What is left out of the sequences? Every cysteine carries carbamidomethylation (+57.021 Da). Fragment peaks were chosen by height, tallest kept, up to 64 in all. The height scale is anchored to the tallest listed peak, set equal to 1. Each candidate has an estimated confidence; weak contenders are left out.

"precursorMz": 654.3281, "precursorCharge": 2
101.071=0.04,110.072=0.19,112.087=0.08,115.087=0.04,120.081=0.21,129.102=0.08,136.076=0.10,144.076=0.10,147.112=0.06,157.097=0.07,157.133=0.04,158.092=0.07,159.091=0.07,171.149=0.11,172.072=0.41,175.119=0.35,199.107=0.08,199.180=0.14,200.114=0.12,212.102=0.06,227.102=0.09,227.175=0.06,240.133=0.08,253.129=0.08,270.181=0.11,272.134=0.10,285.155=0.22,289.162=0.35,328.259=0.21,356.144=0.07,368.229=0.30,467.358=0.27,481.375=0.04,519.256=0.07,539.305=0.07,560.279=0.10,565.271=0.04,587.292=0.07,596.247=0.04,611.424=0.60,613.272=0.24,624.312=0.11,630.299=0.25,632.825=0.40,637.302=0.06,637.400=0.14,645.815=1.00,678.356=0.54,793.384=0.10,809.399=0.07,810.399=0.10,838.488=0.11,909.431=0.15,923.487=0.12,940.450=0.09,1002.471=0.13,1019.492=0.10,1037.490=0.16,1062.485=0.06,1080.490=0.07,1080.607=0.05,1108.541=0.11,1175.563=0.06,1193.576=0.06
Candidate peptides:
1. (carb)-RAPFDLFENR, 0.90
Modifications: carbamylation on the N-terminus
Chemical formula: C58H86N18O17
Theoretical neutral mass: 1306.6418 Da
Error: -0.1 ppm
Share of listed intensity explained: 41%
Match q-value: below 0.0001
Protein: Heat shock protein HSP 90-alpha (Hsp90aa1, P07901)
Location: 347-356
Taxon: Mus musculus
Observed mass: 1306.642 Da
Residues the ladder does not order: F7-E8
Marked peaks: immonium R-NH3 112.087, immonium F 120.081, y1-NH3 158.092, y1 175.119, b1 200.114, y2-NH3 272.134, y2 289.162, y8^2+ 519.256, y4 565.271, b5-NH3 613.272, b5 630.299, parent-NH3^2+ 645.815, y5 678.356, y6 793.384, y7 940.450, b8-NH3 1002.471, b8 1019.492, y9 1108.541

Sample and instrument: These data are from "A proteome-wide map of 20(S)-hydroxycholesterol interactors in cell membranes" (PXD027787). Organism(s): Mus musculus. The peptides result from digestion with trypsin. Note that fragmentation was by HCD.